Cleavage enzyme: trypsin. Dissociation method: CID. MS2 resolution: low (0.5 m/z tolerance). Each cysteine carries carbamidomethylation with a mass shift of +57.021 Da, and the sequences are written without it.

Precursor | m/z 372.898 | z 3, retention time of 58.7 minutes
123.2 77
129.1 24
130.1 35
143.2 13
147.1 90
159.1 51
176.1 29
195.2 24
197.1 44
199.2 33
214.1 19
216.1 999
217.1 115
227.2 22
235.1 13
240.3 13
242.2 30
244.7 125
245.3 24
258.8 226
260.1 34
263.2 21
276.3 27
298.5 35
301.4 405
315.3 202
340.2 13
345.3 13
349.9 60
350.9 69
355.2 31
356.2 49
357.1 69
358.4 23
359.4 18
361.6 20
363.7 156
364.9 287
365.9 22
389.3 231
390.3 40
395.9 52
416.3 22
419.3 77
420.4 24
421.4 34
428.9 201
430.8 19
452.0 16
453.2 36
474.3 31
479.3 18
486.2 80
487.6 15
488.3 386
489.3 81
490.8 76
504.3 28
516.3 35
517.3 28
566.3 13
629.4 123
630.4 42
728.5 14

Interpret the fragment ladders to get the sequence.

A precursor at m/z 372.898 with charge 3+ means a neutral mass of 1115.672 Da.

For the y series, read from the C-terminus and start from water plus a proton (19.018):
y1 147.1: +128.1 = K/Q
y2 276.3: +129.2 = E
y3 389.3: +113.0 = L/I
y4 488.3: +99.0 = V
Subtracting the last y ion from MH+: 628.4 = residues left unassigned

b-ion series, N-terminus onward, starting at 1.007 (a proton):
b? 419.3: +418.3 = residues left unassigned
b? 516.3: +97.0 = P
b? 629.4: +113.1 = L/I
b? 728.5: +99.1 = V
Last b ion to whole peptide (MH+, less water): 370.2 = residues left unassigned

Putting the steps together: (418.3 Da)PLVLE(K/Q). This is not a full sequence. L is written for L/I.

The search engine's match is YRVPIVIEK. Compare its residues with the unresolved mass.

The gap of 418.3 is YRV, calculated 418.233.
Whole peptide: calculated 1115.670 Da, measured 1115.672.

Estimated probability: 99%
Matched peaks: 129.1 is y1-H2O | 130.1 is y1-NH3 | 147.1 is y1 | 244.7 is y4++ | 258.8 is b4++ | 276.3 is y2 | 301.4 is y5++ | 315.3 is b5++ | 349.9 is y6++ | 364.9 is b6++ | 389.3 is y3 | 419.3 is b3 | 420.4 is b3 13C | 421.4 is b7++ | 488.3 is y4 | 489.3 is y4 13C | 516.3 is b4 | 629.4 is b5 | 630.4 is b5 13C | 728.5 is b6